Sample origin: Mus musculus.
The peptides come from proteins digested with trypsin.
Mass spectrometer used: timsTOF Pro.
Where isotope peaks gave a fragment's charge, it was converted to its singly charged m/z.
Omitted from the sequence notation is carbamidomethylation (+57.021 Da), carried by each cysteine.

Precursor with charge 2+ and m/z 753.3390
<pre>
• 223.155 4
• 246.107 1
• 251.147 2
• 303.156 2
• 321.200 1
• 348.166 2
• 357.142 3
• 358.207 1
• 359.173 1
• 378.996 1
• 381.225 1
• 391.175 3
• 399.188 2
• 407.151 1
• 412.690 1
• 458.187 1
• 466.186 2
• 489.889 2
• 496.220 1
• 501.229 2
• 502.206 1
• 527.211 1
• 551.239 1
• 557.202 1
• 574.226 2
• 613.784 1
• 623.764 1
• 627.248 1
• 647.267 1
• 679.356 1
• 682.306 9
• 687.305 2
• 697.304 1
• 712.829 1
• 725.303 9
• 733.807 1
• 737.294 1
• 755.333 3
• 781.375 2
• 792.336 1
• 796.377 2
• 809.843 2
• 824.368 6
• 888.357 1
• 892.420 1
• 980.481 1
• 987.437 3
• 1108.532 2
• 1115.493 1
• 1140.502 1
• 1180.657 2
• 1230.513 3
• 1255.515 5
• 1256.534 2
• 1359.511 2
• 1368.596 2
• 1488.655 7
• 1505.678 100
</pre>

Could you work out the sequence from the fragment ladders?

The neutral mass of the precursor (m/z 753.3390, 2+) is 1504.663 Da.

y series, C-terminal end first, starting from the mass of water plus a proton (19.018):
y? 391.175: +372.157 = possibly W + W
y? 682.306: +291.131 = a gap that may be Q + Y (this step gives no order)
y? 781.375: +99.069 = V
y? 980.481: +199.106 = a gap that may be A + Q (this step gives no order)
y? 1140.502: +160.021 = C(+57.02)
y? 1255.515: +115.013 = D
y? 1368.596: +113.081 = L/I
From the last y ion to the whole peptide (MH+): 137.07 = H

The b-ion series, read from the N-terminus, with a start of 1.007 (one proton):
b2 251.147: +250.140 = a gap that may be H + L/I (this step gives no order)
b? 725.303: +474.156 = an unread stretch
b? 824.368: +99.065 = V
b? 987.437: +163.069 = Y
b? 1115.493: +128.056 = Q
b? 1230.513: +115.020 = possibly D
(MH+ - H2O) less the final b ion: 257.15 = a gap that may be E + K, or R + T (this step gives no order)

Together the steps give HLDC<199.106>VYQ<115.020><257.15>, with each open stretch written as its mass. Any L could be I.

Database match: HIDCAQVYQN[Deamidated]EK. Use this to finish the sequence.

- AQ: calculated 199.096, observed 199.106
- N[Deamidated]: calculated 115.027, observed 115.020
- EK: calculated 257.138, observed 257.15
The peptide's calculated mass is 1504.662 Da.

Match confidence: almost certain
Fragment matches: 223.155 (a2), 251.147 (b2), 348.166 (b3-H2O), 391.175 (y3), 412.690 (b7++), 501.229 (y4-H2O), 502.206 (y4-NH3), 682.306 (y5), 697.304 (a6), 725.303 (b6), 781.375 (y6), 796.377 (a7), 824.368 (b7), 892.420 (y7-NH3), 980.481 (y8), 987.437 (b8), 1115.493 (b9), 1140.502 (y9), 1230.513 (b10), 1255.515 (y10), 1368.596 (y11)